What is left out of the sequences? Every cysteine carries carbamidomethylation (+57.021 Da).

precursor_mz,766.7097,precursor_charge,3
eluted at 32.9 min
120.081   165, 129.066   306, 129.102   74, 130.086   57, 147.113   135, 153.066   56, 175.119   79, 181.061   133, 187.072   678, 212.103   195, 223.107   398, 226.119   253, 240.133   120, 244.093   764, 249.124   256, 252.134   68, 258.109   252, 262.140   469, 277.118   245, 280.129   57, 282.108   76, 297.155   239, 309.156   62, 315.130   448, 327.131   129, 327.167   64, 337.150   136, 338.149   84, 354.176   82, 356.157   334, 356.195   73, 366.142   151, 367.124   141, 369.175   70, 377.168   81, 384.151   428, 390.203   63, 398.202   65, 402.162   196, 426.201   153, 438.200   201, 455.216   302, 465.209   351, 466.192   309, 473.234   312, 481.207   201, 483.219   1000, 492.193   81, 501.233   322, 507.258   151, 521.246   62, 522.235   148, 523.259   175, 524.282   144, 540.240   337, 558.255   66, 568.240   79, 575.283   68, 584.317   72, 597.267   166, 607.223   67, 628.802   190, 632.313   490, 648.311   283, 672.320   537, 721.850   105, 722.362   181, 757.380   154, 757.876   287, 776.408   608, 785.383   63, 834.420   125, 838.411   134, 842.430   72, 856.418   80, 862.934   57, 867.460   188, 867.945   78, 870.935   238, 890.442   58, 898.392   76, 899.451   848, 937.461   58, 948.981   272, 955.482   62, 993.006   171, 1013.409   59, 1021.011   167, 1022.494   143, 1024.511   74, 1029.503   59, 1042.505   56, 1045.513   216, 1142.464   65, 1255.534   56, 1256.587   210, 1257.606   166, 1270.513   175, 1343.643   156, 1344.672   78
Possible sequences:
  AGEGSVGGGLAVSPNPGDKPM[Oxidation]TQR (99%)
PTMs: oxidation on M21
Calculated monoisotopic mass: 2297.1070 Da
Mass error: +0.1 ppm
Taxon: Homo sapiens
Neutral mass: 2297.107 Da
Peak annotations: 175.12 [y1], 648.31 [y5], 776.41 [y6], 1045.51 [y9], 523.26 [y9++], 1256.59 [y11], 628.80 [y11++], 1343.64 [y12], 672.32 [y12++], 721.85 [y13++], 757.38 [y14++], 842.43 [y16++], 870.94 [y17++], 899.45 [y18++], 948.98 [y19++], 1021.01 [y21++], 129.07 [b2], 258.11 [b3], 315.13 [b4], 402.16 [b5], 501.23 [b6], 558.26 [b7], 785.38 [b10], 856.42 [b11], 955.48 [b12], 1042.51 [b13], 584.32 [y5-CH4SO], 890.44 [y18-H2O++], 384.15 [b5-H2O], 483.22 [b6-H2O], 540.24 [b7-H2O], 597.27 [b8-H2O], 838.41 [b11-H2O], 937.46 [b12-H2O], 1024.51 [b13-H2O], 473.23 [a6], 187.07 [int. GE], 212.10 [int. PN], 244.09 [int. GEG], 309.16 [int. PNP], 398.20 [int. VSPN], 481.21 [int. PNPGD]

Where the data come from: The sample was taken from Homo sapiens. Digestion: trypsin. MS2 fragmentation method: HCD.